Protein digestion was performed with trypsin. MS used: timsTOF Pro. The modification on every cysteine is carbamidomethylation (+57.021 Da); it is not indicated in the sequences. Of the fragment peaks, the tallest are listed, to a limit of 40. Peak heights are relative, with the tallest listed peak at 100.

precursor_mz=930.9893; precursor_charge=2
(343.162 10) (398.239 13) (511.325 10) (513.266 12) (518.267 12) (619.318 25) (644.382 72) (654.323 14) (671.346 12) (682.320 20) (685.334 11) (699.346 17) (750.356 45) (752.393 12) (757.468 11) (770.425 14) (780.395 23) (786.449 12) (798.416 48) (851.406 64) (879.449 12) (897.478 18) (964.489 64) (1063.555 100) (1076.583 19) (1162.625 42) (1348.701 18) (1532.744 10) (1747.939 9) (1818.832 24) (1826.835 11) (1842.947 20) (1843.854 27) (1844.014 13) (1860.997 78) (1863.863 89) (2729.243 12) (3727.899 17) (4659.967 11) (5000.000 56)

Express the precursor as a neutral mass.
It is 1859.964 Da, since (m/z − 1.00728) × 2 gives that value.

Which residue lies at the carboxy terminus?
Residue: arginine (R).

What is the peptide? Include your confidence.
* GILNDWVVLTMTQTNR (confident)

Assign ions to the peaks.
y4	518.267
y5	619.318
y6	750.356
y7	851.406
y8	964.489
y9	1063.555
y10	1162.625
y11	1348.701
b4	398.239
b5	513.266
b6	699.346
b7	798.416
b8	897.478
b6-NH3	682.320
b7-H2O	780.395
a6	671.346
a7	770.425
int LND	343.162
Probably mixed in: ILGGGLFQSTMIPGMVLK (2+), giving b6 511.325, y6 644.382, y7 757.468, b8 786.449, y10 1076.583